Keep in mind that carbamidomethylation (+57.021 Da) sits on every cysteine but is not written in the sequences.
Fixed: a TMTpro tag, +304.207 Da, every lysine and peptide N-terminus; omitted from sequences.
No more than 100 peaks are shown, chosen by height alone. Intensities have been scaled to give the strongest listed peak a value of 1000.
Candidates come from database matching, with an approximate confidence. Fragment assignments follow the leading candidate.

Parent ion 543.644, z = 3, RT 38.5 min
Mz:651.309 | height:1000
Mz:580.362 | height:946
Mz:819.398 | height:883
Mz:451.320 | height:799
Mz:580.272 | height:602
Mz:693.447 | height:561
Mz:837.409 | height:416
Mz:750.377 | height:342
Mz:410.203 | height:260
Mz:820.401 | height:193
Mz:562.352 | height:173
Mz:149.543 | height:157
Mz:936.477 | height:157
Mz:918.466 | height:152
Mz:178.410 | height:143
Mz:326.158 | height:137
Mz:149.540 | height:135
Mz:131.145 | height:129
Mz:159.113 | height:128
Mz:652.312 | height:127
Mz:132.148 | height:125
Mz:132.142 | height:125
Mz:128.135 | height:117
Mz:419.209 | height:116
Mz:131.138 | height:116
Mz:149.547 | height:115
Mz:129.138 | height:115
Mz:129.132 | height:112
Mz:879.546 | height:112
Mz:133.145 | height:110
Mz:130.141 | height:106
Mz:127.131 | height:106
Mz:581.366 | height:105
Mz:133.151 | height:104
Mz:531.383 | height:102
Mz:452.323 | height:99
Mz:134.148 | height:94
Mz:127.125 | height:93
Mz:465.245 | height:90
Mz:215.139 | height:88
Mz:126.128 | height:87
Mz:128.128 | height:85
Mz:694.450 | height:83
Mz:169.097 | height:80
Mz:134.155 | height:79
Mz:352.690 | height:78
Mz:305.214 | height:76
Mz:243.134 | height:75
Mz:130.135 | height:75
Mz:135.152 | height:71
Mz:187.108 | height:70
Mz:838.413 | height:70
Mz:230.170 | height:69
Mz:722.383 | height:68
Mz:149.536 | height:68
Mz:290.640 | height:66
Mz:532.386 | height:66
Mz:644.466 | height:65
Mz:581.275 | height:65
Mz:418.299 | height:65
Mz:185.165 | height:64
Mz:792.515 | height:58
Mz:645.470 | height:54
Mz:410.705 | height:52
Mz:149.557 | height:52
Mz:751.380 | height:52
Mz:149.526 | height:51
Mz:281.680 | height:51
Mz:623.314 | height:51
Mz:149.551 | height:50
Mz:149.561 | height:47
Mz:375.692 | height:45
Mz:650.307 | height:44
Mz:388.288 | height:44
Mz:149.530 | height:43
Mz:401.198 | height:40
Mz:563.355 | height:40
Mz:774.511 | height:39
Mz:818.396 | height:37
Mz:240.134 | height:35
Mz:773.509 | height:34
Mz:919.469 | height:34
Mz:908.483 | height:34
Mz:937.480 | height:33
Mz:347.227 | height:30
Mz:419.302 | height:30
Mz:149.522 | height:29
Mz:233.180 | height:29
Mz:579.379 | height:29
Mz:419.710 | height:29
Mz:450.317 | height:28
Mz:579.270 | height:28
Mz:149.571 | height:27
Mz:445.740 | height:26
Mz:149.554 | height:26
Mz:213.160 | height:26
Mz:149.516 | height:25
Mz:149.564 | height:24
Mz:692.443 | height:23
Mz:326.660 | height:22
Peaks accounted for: 126.128: reporter; 127.125: reporter; 127.131: reporter; 128.128: reporter; 128.135: reporter; 129.132: reporter; 129.138: reporter; 130.135: reporter; 130.141: reporter; 131.138: reporter; 131.145: reporter; 132.142: reporter; 132.148: reporter; 133.145: reporter; 133.151: reporter; 134.148: reporter; 134.155: reporter; 135.152: reporter; 159.113: int. VS-CO; 169.097: int. VS-H2O; 185.165: int. VL-CO; 187.108: int. VS; 213.160: int. VL; 215.139: int. LE-CO; 243.134: int. LE; 281.680: y2-H2O^2+; 305.214: whole tag; 347.227: y3^2+; 451.320: y1; 452.323: y1 iso1; 465.245: b1; 562.352: y2-H2O; 563.355: y2-H2O iso1; 580.272: b2; 580.362: y2; 581.275: b2 iso1; 581.366: y2 iso1; 623.314: a3; 651.309: b3; 652.312: b3 iso1; 693.447: y3; 694.450: y3 iso1; 722.383: a4; 750.377: b4; 751.380: b4 iso1; 774.511: y4-H2O; 792.515: y4; 819.398: b5-H2O; 820.401: b5-H2O iso1; 837.409: b5; 838.413: b5 iso1; 879.546: y5; 908.483: a6; 918.466: b6-H2O; 919.469: b6-H2O iso1; 936.477: b6; 937.480: b6 iso1
Call: CDAVSVLEK (0.99)
Modified residues: only the fixed ones | Protein match: Cytoplasmic dynein 1 light intermediate chain 2 (DYNC1LI2, O43237) | Taxon: Homo sapiens | Residues whose order the peaks leave open: none

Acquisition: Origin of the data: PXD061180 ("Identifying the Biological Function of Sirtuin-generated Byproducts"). Species of origin: Homo sapiens. Experimental condition: strain: HCT116; material: cell lysate; extract: soluble fraction after 48-58 °C heat gradient; multiplexed treatments: water control, O-acetyl-ADP-ribose, ADP-ribose, nicotinamide, NAD, AMP (1 mM each). Enzyme used for proteolysis: trypsin. MS2 spectra: HCD, acquired on Orbitrap Fusion Lumos.